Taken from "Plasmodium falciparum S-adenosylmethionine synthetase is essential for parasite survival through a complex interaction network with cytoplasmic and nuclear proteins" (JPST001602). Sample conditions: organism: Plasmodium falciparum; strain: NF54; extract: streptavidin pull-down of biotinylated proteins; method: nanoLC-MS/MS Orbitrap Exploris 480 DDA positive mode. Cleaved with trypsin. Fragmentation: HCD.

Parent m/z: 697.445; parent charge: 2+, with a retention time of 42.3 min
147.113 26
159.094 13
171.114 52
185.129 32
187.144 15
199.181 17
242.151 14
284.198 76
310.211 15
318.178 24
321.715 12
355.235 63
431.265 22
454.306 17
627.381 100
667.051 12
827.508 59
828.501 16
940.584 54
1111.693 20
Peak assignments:
y1 147.113
y3 318.178
y4 431.265
y6 627.381
y8 827.508
y9 940.584
b2 171.114
b3 284.198
b4 355.235
b5 454.306
internal LA 185.129
Candidate sequences:
  AVLAVLSIPVIGNK	firm
Modifications: none
Calculated monoisotopic mass: 1392.8704 Da
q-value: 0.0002
Residues the ladder does not order: A1-V2, S7-I8, P9-V10, G12-N13